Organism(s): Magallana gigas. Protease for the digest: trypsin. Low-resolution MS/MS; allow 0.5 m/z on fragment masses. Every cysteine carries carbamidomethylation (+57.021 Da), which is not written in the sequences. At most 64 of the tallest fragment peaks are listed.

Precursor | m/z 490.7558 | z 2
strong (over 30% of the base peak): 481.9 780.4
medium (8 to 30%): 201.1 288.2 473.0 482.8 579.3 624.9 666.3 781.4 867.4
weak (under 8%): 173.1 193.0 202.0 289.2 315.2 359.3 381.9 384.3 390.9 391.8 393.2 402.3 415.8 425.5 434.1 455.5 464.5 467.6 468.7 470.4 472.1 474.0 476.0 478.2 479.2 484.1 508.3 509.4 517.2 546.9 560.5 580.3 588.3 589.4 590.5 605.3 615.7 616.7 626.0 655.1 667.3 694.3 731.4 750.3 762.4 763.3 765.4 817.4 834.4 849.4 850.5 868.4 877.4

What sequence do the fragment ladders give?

A precursor at m/z 490.7558 with charge 2+ means a neutral mass of 979.497 Da.

y series read C-terminus first; origin at water plus a proton (19.018):
y? 393.2: +374.2 = residues left unassigned
y? 508.3: +115.1 = D
y? 579.3: +71.0 = A
y? 666.3: +87.0 = S
y? 780.4: +114.1 = N
y? 867.4: +87.0 = S
How far from the last y ion to MH+? 113.1 = L/I

Start at 1.007 (a proton) and follow the b series from the N-terminus:
b2 201.1: +200.1 = possibly A + E, or L/I + S, or T + V
b3 315.2: +114.1 = N
b4 402.3: +87.1 = S
b5 473.0: +70.7 = A
b6 588.3: +115.3 = D
b8 834.4: +246.1 = possibly D + M, or F + V, or M(+15.99) + V
Beyond the last b ion, up to the whole peptide (MH+, less water): 128.1 = K/Q

Partial sequence: LSNSAD[gap 246.1](K/Q). I and L are not distinguished.

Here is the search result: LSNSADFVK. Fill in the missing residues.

246.1: FV, 246.137 by calculation
Its calculated mass is 979.497 Da, and the precursor gives 979.497.

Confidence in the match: 99%
Ions assigned: {"parent-H2O 2+": 481.9, "y_7": 780.4, "y_7 isotope": 781.4, "b_5": 473.0, "b_2": 201.1, "y_8": 867.4, "y_5": 579.3, "y_6": 666.3, "y_8 isotope": 868.4, "y_4": 508.3, "b_5 isotope": 474.0, "a_2": 173.1, "y_3": 393.2, "b_4": 402.3, "y_6 isotope": 667.3, "b_6": 588.3, "y_7-NH3": 763.3, "y_5 isotope": 580.3, "b_8": 834.4, "y_7-H2O": 762.4, "b_8-NH3": 817.4, "y_8-NH3": 850.5, "y_8-H2O": 849.4, "y_4 isotope": 509.4, "b_6 isotope": 589.4, "b_3": 315.2}